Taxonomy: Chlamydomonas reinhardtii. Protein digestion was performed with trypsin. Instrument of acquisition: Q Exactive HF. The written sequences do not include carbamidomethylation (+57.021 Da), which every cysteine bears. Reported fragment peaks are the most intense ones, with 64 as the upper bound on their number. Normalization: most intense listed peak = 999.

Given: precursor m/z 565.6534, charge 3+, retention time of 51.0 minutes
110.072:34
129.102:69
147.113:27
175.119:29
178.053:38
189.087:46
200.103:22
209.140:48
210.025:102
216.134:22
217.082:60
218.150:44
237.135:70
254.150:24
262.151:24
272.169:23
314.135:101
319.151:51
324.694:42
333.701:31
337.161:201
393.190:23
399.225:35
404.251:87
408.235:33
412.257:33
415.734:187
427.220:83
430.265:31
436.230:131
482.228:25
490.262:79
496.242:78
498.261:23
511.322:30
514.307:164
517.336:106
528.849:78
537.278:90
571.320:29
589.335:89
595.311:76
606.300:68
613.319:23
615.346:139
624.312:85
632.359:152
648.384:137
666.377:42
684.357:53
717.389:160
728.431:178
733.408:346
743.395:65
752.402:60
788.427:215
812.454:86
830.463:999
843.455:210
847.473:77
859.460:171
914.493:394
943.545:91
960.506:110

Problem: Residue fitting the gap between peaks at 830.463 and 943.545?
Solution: The difference is 113.082, which corresponds to leucine or isoleucine (L/I), residue mass 113.084.

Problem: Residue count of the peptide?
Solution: Number of residues: 16.

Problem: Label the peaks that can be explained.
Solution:
147.113 y1
218.150 y2
404.251 y4
517.336 y5
632.359 y6
733.408 y7
830.463 y8
415.734 y8^2+
943.545 y9
812.454 y15^2+
200.103 b2
337.161 b3
436.230 b4
537.278 b5
624.312 b6
752.402 b7
129.102 y1-H2O
319.151 b3-H2O
606.300 b6-H2O
847.473 b8-H2O
408.235 a4
189.087 internal TS
209.140 internal HV-CO
216.134 internal SK
217.082 internal TD
237.135 internal HV
314.135 internal PTD
427.220 internal LPTD
430.265 internal TSKL
613.319 internal PTDLSV
110.072 immonium H

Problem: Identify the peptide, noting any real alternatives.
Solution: AQHVTSKLPTDLSVAK
Probability: 0.99

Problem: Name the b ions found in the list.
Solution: b2, b3, b4, b5, b6 and b7.

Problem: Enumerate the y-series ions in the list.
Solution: y1, y2, y4, y5, y6, y7, y8, y9 and y15.

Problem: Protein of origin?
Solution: Uncharacterized protein (CHLRE_09g405500v5, A0A2K3DF70), residues 121 to 136.

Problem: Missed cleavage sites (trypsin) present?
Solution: The count is 1, after K7.